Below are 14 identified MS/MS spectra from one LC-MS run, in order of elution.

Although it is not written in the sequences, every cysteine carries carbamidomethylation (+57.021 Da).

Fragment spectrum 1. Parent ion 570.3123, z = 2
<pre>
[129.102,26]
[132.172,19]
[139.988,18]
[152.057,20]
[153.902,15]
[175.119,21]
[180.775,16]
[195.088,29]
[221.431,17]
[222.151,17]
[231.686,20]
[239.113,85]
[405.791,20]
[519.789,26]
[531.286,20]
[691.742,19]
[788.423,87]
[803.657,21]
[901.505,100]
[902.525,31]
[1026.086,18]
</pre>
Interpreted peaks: 175.119 (y1 +R), 531.286 (y4 +NIE), 788.423 (y6 +KE), 901.505 (y7 +I), 519.789 (y8^2 +H), 239.113 (b2 +TH)
Best hit: THIKENIER, 0.99

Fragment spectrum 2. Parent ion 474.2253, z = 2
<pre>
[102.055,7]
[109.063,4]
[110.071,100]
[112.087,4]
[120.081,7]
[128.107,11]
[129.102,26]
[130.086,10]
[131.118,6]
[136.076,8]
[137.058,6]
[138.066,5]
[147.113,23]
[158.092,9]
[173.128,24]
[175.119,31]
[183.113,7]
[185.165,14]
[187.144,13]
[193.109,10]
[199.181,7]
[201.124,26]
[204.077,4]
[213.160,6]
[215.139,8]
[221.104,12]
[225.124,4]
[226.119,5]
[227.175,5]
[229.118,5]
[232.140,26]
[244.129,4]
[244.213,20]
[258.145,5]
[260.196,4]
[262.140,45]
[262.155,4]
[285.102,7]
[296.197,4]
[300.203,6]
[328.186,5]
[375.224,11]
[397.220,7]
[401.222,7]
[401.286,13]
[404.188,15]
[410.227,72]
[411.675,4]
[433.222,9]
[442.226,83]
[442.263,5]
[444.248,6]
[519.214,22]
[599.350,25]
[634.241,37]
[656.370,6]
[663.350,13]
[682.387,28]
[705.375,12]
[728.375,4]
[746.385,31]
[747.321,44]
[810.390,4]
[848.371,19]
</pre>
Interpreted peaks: 175.119 (y1 +R), 401.286 (y3 +LL), 663.350 (y5 +M(+15.99)D), 810.390 (y6 +M(+15.99)), 285.102 (b2 +HM(+15.99)), 158.092 (y1-17), 599.350 (y5-64), 746.385 (y6-64), 221.104 (b2-64), 442.226 (prec-64^2), 110.071 (imm(H)), 112.087 (imm(R-17))
Best hit: HM(+15.99)M(+15.99)DLLR, 0.99

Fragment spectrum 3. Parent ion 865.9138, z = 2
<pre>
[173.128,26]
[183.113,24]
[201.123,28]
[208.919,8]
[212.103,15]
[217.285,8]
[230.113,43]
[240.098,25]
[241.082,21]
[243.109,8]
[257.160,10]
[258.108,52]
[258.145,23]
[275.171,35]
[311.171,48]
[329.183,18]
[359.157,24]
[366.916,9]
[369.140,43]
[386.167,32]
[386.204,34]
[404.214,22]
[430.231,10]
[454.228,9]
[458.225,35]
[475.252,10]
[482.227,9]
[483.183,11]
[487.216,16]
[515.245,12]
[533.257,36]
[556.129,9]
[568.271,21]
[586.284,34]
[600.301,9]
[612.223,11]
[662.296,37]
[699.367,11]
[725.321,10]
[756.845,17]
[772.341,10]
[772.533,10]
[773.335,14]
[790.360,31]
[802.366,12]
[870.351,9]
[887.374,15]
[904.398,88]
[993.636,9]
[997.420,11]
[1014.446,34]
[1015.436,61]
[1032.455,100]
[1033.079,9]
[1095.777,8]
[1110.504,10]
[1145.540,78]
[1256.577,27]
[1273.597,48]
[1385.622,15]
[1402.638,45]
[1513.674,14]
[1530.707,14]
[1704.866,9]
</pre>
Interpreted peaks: 275.171 (y2 +QK), 404.214 (y3 +E), 533.257 (y4 +E), 662.296 (y5 +E), 790.360 (y6 +Q), 904.398 (y7 +N), 1032.455 (y8 +Q), 1145.540 (y9 +I), 1273.597 (y10 +Q), 1402.638 (y11 +E), 1530.707 (y12 +Q), 201.123 (b2 +VT), 329.183 (b3 +Q), 458.225 (b4 +E), 586.284 (b5 +Q), 699.367 (b6 +I), 257.160 (y2-18), 258.145 (y2-17), 386.204 (y3-18), 515.245 (y4-18), 772.341 (y6-18), 773.335 (y6-17), 887.374 (y7-17), 1014.446 (y8-18), 1015.436 (y8-17), 1256.577 (y10-17), 1385.622 (y11-17), 1513.674 (y12-17), 756.845 (y12-18^2), 183.113 (b2-18), 311.171 (b3-18), 568.271 (b5-18), 173.128 (a2), 430.231 (a4), 212.103 (internal-TQ-18), 230.113 (internal-TQ), 240.098 (internal-QE-18), 243.109 (internal-QN), 258.108 (internal-QE), 359.157 (internal-TQE), 386.167 (internal-QEQ), 487.216 (internal-TQEQ)
Best hit: VTQEQIQNQEEEQK, 0.99

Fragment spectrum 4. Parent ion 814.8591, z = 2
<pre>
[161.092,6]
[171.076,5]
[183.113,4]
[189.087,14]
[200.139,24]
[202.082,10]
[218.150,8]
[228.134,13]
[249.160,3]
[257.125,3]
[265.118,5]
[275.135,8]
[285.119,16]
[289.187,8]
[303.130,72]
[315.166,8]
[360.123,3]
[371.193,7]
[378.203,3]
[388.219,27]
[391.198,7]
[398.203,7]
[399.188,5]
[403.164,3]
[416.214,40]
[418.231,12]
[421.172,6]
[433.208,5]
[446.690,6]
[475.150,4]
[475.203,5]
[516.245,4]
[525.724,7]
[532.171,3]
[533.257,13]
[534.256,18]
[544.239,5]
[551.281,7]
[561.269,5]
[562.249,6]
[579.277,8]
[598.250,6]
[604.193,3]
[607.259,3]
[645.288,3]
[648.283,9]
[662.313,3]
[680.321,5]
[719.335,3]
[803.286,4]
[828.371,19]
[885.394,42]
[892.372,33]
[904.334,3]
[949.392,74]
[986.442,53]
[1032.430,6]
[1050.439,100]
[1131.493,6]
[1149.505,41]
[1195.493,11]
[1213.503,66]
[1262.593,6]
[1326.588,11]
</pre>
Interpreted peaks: 218.150 (y2 +AK), 289.187 (y3 +A), 418.231 (y4 +E), 533.257 (y5 +D), 648.283 (y6 +D), 892.372 (y8 +PM(+15.99)), 446.690 (y8^2), 949.392 (y9 +G), 475.203 (y9^2), 1050.439 (y10 +T), 525.724 (y10^2), 1213.503 (y11 +Y), 607.259 (y11^2), 1326.588 (y12 +L), 189.087 (b2 +TS), 303.130 (b3 +N), 416.214 (b4 +L), 579.277 (b5 +Y), 680.321 (b6 +T), 200.139 (y2-18), 828.371 (y8-64), 885.394 (y9-64), 986.442 (y10-64), 1032.430 (y10-18), 1149.505 (y11-64), 1195.493 (y11-18), 598.250 (y11-18^2), 1262.593 (y12-64), 171.076 (b2-18), 285.119 (b3-18), 398.203 (b4-18), 399.188 (b4-17), 561.269 (b5-18), 562.249 (b5-17), 662.313 (b6-18), 719.335 (b7-18), 161.092 (a2), 275.135 (a3), 388.219 (a4), 551.281 (a5), 202.082 (internal-SN), 228.134 (internal-NL), 265.118 (internal-YT), 315.166 (internal-SNL), 360.123 (internal-PM(+15.99)D), 378.203 (internal-LYT), 391.198 (internal-NLY), 403.164 (internal-TGPM(+15.99)), 475.150 (internal-PM(+15.99)DD), 604.193 (internal-PM(+15.99)DDE)
Best hit: TSNLYTGPM(+15.99)DDEAAK, 0.99

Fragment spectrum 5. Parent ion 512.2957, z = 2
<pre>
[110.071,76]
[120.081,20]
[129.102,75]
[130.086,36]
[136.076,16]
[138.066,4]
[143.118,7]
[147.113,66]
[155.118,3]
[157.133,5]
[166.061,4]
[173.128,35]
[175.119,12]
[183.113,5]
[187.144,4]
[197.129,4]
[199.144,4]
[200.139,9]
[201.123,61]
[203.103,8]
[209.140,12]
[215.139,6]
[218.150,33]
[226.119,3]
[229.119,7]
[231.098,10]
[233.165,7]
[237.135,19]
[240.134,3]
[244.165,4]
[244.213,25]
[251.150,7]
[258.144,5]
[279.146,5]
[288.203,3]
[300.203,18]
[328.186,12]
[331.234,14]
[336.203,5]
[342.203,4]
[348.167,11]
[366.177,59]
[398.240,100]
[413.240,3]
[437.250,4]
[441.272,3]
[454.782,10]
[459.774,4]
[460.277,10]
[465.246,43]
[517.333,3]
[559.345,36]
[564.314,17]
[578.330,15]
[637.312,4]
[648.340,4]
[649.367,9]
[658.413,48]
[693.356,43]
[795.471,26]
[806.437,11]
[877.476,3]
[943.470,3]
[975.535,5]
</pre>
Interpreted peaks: 147.113 (y1 +K), 218.150 (y2 +A), 331.234 (y3 +I), 460.277 (y4 +E), 559.345 (y5 +V), 658.413 (y6 +V), 795.471 (y7 +H), 398.240 (y7^2), 454.782 (y8^2 +I), 229.119 (b2 +DI), 366.177 (b3 +H), 465.246 (b4 +V), 564.314 (b5 +V), 693.356 (b6 +E), 806.437 (b7 +I), 877.476 (b8 +A), 129.102 (y1-18), 130.086 (y1-17), 200.139 (y2-18), 348.167 (b3-18), 201.123 (a2), 437.250 (a4), 199.144 (internal-VV), 209.140 (internal-HV-28), 237.135 (internal-HV), 251.150 (internal-IH), 328.186 (internal-VVE), 336.203 (internal-HVV), 342.203 (internal-VEI), 413.240 (internal-VEIA), 441.272 (internal-VVEI), 110.071 (imm(H))
Best hit: DIHVVEIAK, 0.99

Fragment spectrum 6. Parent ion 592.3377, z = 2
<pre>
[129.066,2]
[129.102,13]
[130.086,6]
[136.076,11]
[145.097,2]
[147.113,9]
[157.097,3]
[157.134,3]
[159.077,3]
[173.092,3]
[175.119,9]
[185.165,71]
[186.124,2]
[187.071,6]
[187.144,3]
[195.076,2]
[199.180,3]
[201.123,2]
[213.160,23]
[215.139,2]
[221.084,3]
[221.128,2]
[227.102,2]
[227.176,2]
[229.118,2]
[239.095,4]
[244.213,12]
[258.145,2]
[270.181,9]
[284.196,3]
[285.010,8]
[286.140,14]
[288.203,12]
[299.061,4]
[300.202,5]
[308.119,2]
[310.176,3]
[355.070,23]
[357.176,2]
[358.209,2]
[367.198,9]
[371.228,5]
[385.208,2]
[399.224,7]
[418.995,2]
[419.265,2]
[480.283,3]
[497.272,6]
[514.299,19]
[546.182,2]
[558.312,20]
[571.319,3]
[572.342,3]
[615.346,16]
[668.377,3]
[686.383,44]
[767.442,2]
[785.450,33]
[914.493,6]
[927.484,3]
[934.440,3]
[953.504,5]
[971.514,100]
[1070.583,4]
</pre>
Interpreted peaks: 175.119 (y1 +R), 288.203 (y2 +I), 514.299 (y4 +PE), 615.346 (y5 +T), 686.383 (y6 +A), 785.450 (y7 +V), 914.493 (y8 +E), 971.514 (y9 +G), 1070.583 (y10 +V), 213.160 (b2 +LV), 270.181 (b3 +G), 399.224 (b4 +E), 497.272 (y4-17), 668.377 (y6-18), 953.504 (y9-18), 480.283 (b5-18), 185.165 (a2), 371.228 (a4), 129.102 (internal-VG-28), 145.097 (internal-AT-28), 157.097 (internal-VG), 159.077 (internal-GE-28), 173.092 (internal-AT), 187.071 (internal-GE), 201.123 (internal-EV-28), 227.102 (internal-PE), 229.118 (internal-EV), 286.140 (internal-VGE), 357.176 (internal-GEVA), 385.208 (internal-VGEV)
Best hit: LVGEVATPEIR, 0.99

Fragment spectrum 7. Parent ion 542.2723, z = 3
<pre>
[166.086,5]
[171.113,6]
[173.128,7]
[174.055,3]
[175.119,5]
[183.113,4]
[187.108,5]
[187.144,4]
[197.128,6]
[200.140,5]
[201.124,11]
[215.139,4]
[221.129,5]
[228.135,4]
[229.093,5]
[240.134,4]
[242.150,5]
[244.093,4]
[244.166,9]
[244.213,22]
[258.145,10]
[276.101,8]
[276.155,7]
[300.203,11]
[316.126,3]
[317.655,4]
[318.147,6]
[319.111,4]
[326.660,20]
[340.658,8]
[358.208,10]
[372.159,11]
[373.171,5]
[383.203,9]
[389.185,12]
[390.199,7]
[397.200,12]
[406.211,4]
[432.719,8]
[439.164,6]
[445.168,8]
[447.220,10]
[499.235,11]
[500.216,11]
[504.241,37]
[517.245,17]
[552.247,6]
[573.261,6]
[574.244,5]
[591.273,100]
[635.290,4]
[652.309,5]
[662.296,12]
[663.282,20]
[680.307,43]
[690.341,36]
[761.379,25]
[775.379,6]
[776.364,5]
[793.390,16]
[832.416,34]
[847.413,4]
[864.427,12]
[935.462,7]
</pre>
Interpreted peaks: 276.155 (y2 +EK), 390.199 (y3 +N), 447.220 (y4 +G), 504.241 (y5 +G), 591.273 (y6 +S), 690.341 (y7 +V), 761.379 (y8 +A), 832.416 (y9 +A), 242.150 (b2 +QI), 389.185 (b3 +M(+15.99)), 517.245 (b4 +Q), 680.307 (b5 +Y), 793.390 (b6 +I), 864.427 (b7 +A), 935.462 (b8 +A), 258.145 (y2-18), 373.171 (y3-17), 573.261 (y6-18), 574.244 (y6-17), 372.159 (b3-17), 499.235 (b4-18), 500.216 (b4-17), 662.296 (b5-18), 663.282 (b5-17), 775.379 (b6-18), 776.364 (b6-17), 652.309 (a5), 171.113 (internal-AV), 187.108 (internal-VS), 229.093 (internal-GGN), 244.093 (internal-NE), 276.101 (internal-M(+15.99)Q), 316.126 (internal-SGGN), 439.164 (internal-M(+15.99)QY), 552.247 (internal-IM(+15.99)QY)
Best hit: QIM(+15.99)QYIAAVSGGNEK, 0.99

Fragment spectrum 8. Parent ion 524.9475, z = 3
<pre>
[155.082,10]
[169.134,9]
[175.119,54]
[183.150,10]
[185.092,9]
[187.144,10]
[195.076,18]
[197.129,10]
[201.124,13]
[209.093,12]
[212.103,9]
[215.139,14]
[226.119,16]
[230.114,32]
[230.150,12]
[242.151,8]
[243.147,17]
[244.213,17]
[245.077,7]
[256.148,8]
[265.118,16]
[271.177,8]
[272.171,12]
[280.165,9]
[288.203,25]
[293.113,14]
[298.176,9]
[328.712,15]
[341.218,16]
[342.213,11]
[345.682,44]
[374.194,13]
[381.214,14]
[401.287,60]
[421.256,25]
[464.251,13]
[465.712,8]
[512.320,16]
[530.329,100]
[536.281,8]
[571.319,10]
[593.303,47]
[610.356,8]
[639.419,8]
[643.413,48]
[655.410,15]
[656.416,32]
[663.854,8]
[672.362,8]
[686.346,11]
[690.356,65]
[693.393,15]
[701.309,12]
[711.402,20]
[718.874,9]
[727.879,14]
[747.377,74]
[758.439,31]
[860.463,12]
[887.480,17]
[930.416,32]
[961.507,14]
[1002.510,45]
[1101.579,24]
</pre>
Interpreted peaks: 175.119 (y1 +R), 288.203 (y2 +L), 401.287 (y3 +L), 530.329 (y4 +E), 643.413 (y5 +L), 758.439 (y6 +D), 887.480 (y7 +E), 1002.510 (y8 +D), 1101.579 (y9 +V), 672.362 (y11^2 +NK), 230.114 (b2 +TQ), 571.319 (b5 +NKV), 686.346 (b6 +D), 930.416 (b8 +ED), 465.712 (b8^2), 271.177 (y2-17), 512.320 (y4-18), 663.854 (y11-17^2), 727.879 (y12-17^2), 212.103 (b2-18), 243.147 (internal-NK), 245.077 (internal-DE), 342.213 (internal-NKV)
Best hit: TQNKVDEDLELLR, 0.99
Likely also present: TKPSPVTLGPGDFVR/3 at m/z 524.29, with 230.150 (b2), 421.256 (y3), 536.281 (y4), 593.303 (y5), 610.356 (b6), 690.356 (y6), 711.402 (b7), 747.377 (y7), 860.463 (y8), 961.507 (y9)

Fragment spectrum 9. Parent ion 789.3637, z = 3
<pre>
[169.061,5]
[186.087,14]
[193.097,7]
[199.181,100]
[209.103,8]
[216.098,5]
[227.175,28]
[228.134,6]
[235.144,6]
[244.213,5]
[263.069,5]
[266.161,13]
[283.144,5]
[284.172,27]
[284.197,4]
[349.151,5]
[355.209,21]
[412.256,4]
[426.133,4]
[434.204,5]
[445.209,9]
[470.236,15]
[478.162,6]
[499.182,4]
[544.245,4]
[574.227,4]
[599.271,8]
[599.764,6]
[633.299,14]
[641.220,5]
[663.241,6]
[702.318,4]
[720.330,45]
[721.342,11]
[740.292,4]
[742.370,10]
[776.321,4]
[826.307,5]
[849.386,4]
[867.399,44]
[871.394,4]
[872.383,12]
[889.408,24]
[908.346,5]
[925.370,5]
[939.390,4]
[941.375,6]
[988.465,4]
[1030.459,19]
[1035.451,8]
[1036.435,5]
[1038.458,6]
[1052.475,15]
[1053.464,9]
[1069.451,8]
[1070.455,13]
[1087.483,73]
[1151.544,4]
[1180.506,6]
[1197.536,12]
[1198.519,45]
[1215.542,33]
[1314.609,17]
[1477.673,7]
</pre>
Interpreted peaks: 284.172 (y2 +HK), 355.209 (y3 +A), 470.236 (y4 +D), 633.299 (y5 +Y), 720.330 (y6 +S), 867.399 (y7 +F), 434.204 (y7^2), 1030.459 (y8 +Y), 1087.483 (y9 +G), 544.245 (y9^2), 1215.542 (y10 +Q), 1314.609 (y11 +V), 1477.673 (y12 +Y), 1070.455 (y18^2), 227.175 (b2 +II), 284.197 (b3 +G), 412.256 (b4 +Q), 742.370 (b7 +NTD), 889.408 (b8 +M(+15.99)), 1052.475 (b9 +Y), 1151.544 (b10 +V), 266.161 (y2-18), 702.318 (y6-18), 849.386 (y7-18), 1197.536 (y10-18), 1198.519 (y10-17), 599.271 (y10-18^2), 599.764 (y10-17^2), 1038.458 (y18-64^2), 871.394 (b8-18), 872.383 (b8-17), 1035.451 (b9-17), 199.181 (a2), 186.087 (internal-GQ), 209.103 (internal-AH), 216.098 (internal-NT), 228.134 (internal-VQ), 263.069 (internal-DM(+15.99)), 349.151 (internal-QGY), 426.133 (internal-DM(+15.99)Y), 478.162 (internal-NTDM(+15.99))
Best hit: IIGQNTDM(+15.99)YVQGYFSYDAHK, 0.99

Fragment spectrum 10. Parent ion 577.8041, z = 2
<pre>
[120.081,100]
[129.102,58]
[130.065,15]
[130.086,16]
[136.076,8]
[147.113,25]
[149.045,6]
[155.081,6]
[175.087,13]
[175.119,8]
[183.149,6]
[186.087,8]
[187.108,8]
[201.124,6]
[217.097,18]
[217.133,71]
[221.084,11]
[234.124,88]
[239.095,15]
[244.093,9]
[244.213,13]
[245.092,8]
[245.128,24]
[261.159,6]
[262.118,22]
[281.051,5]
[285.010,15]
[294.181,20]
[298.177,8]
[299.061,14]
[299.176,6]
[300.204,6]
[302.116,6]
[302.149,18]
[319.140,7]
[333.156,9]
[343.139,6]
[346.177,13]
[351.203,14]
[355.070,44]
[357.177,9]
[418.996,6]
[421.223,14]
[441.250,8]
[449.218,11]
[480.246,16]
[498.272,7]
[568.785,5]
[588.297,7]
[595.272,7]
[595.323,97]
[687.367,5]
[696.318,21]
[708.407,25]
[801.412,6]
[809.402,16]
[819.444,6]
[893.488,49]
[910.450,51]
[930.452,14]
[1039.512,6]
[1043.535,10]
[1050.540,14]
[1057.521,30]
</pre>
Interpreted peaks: 147.113 (y1 +K), 294.181 (y2 +F), 441.250 (y3 +F), 498.272 (y4 +G), 595.323 (y5 +P), 708.407 (y6 +L), 893.488 (y8 +GQ), 262.118 (b2 +NF), 319.140 (b3 +G), 129.102 (y1-18), 130.086 (y1-17), 819.444 (y7-17), 245.092 (b2-17), 302.116 (b3-17), 234.124 (a2), 155.081 (internal-PG), 186.087 (internal-GQ), 302.149 (internal-PGF), 333.156 (internal-FGQ), 449.218 (internal-PGFF), 120.081 (imm(F))
Best hit: NFGQLPGFFK, 0.99

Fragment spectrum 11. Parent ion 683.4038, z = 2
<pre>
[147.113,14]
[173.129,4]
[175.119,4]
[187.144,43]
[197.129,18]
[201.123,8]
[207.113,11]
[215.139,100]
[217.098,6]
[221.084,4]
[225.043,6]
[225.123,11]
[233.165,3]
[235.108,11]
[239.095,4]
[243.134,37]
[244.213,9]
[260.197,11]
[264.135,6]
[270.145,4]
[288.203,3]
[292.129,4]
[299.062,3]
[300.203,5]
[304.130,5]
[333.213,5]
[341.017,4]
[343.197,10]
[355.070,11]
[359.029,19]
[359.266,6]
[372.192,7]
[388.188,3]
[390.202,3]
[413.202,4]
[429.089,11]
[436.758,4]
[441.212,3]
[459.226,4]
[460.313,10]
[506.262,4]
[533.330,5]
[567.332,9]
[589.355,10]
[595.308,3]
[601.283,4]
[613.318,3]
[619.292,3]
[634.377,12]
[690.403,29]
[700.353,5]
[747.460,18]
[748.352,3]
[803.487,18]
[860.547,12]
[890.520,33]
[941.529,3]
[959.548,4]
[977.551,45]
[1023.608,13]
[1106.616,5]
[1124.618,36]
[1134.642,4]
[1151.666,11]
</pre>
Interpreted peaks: 147.113 (y1 +K), 333.213 (y3 +SV), 533.330 (y5 +SL), 634.377 (y6 +T), 747.460 (y7 +L), 860.547 (y8 +I), 1023.608 (y9 +Y), 1151.666 (y10 +Q), 215.139 (b2 +TI), 343.197 (b3 +Q), 506.262 (b4 +Y), 1134.642 (y10-17), 567.332 (y10-18^2), 197.129 (b2-18), 187.144 (a2)
Best hit: TIQYILTSLSVK, 0.99
Likely also present: ELFSSLTETVLK/2 at m/z 683.88, with 243.134 (b2), 260.197 (y2), 359.266 (y3), 390.202 (b3), 460.313 (y4), 589.355 (y5), 690.403 (y6), 803.487 (y7), 890.520 (y8), 977.551 (y9), 1124.618 (y10)

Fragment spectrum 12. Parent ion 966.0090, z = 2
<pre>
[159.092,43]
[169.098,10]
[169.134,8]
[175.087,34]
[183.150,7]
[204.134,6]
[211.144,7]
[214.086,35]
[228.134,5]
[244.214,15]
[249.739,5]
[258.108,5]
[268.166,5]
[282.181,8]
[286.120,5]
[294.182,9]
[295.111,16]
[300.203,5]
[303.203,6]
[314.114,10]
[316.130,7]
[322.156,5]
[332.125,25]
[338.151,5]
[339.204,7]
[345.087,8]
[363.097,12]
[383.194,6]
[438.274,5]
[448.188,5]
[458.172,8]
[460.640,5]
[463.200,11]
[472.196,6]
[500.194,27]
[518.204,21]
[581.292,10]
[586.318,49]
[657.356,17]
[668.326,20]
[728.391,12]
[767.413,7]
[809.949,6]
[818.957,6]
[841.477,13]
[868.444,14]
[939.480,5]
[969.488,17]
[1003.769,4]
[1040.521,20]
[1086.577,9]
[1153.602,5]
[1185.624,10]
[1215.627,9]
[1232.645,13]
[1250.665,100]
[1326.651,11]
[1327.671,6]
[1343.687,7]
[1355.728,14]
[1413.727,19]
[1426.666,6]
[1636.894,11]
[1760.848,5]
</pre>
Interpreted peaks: 204.134 (y2 +GK), 303.203 (y3 +V), 586.318 (y6 +PGE), 657.356 (y7 +A), 728.391 (y8 +A), 841.477 (y9 +L), 1185.624 (y12 +GTW), 1355.728 (y14 +GL), 1636.894 (y17 +PAI), 818.957 (y17^2), 295.111 (b2 +FM(+15.99)), 463.200 (b4 +PA), 809.949 (y17-18^2), 228.134 (internal-GLG), 282.181 (internal-PAI), 316.130 (internal-M(+15.99)PA), 339.204 (internal-PAIG), 383.194 (internal-PGEV), 159.092 (imm(W))
Best hit: FM(+15.99)PAIGLGTWLAAPGEVGK, 0.99

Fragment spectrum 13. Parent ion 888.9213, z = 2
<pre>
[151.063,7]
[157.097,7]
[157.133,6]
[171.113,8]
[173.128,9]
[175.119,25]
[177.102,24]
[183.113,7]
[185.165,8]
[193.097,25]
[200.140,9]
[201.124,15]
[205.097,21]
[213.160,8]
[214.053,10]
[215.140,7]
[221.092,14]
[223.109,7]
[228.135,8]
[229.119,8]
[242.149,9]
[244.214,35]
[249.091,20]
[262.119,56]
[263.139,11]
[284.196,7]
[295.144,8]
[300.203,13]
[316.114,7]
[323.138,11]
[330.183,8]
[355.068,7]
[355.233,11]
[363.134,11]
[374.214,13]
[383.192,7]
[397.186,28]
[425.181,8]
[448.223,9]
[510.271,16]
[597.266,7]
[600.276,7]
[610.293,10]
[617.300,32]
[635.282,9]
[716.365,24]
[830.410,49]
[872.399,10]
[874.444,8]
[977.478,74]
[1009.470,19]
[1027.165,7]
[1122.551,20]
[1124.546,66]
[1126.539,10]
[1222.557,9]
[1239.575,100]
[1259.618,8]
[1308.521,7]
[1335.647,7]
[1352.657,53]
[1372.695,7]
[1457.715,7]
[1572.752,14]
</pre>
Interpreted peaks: 175.119 (y1 +R), 374.214 (y3 +AQ), 617.300 (y5 +NE), 716.365 (y6 +V), 830.410 (y7 +N), 977.478 (y8 +F), 1124.546 (y9 +F), 1239.575 (y10 +D), 1352.657 (y11 +L), 1572.752 (y13 +GY), 205.097 (b2 +GF), 262.119 (b3 +G), 425.181 (b4 +Y), 600.276 (y5-17), 1222.557 (y10-17), 635.282 (b6-18), 177.102 (a2), 397.186 (a4), 193.097 (internal-GY-28), 201.124 (internal-LD-28), 221.092 (internal-GY), 229.119 (internal-LD), 295.144 (internal-FF)
Best hit: GFGYLDFFNVNEAQR, 0.99

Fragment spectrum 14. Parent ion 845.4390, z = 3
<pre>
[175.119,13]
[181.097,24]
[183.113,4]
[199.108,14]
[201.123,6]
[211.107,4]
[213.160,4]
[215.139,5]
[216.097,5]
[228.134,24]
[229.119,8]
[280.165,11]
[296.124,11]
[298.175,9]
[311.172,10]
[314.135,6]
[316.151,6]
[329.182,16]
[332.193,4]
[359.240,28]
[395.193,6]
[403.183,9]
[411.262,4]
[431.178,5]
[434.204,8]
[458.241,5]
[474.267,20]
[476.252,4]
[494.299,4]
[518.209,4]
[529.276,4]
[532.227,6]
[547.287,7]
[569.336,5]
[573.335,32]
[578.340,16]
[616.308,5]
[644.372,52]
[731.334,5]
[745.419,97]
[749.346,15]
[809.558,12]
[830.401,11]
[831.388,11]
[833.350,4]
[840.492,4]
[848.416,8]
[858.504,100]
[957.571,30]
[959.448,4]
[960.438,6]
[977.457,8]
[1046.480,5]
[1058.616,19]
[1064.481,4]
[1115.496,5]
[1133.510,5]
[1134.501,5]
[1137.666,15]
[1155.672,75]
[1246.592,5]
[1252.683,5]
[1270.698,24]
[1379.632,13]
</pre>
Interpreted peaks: 175.119 (y1 +R), 359.240 (y3 +AL), 474.267 (y4 +D), 573.335 (y5 +V), 644.372 (y6 +A), 745.419 (y7 +T), 858.504 (y8 +L), 957.571 (y9 +V), 1058.616 (y10 +T), 1155.672 (y11 +P), 578.340 (y11^2), 1270.698 (y12 +D), 228.134 (b2 +LN), 329.182 (b3 +T), 476.252 (b4 +F), 547.287 (b5 +A), 749.346 (b7 +SD), 848.416 (b8 +V), 977.457 (b9 +E), 1064.481 (b10 +S), 1379.632 (b13 +SLD), 840.492 (y8-18), 1137.666 (y11-18), 569.336 (y11-18^2), 1252.683 (y12-18), 211.107 (b2-17), 311.172 (b3-18), 458.241 (b4-18), 529.276 (b5-18), 616.308 (b6-18), 731.334 (b7-18), 830.401 (b8-18), 831.388 (b8-17), 959.448 (b9-18), 960.438 (b9-17), 1046.480 (b10-18), 1133.510 (b11-18), 1134.501 (b11-17), 1246.592 (b12-18), 181.097 (internal-PT-18), 183.113 (internal-SL-18), 199.108 (internal-PT), 201.123 (internal-SL), 213.160 (internal-VL), 215.139 (internal-LT), 216.097 (internal-NT), 229.119 (internal-VE), 280.165 (internal-PTV-18), 296.124 (internal-DPT-18), 298.175 (internal-PTV), 314.135 (internal-DPT), 316.151 (internal-VES), 403.183 (internal-VESS), 411.262 (internal-PTVL), 431.178 (internal-SDVE), 434.204 (internal-NTFA)
Best hit: LNTFASDVESSLDPTVLTAVDALR, 0.99

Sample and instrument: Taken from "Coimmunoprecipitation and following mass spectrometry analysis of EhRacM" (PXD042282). Sample from Entamoeba histolytica HM-1:IMSS. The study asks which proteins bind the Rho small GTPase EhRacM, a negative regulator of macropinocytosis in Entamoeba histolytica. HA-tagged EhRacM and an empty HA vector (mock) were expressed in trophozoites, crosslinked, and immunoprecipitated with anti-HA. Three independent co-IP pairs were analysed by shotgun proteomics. Experimental condition: strain: HM-1:IMSS; material: trophozoites; genotype: HA-EhRacM overexpression; treatment: DSP crosslinking; medium: BIS medium; extract: anti-HA co-immunoprecipitation eluate. Proteins were subjected to digestion with trypsin. Source instrument: Orbitrap Fusion Lumos.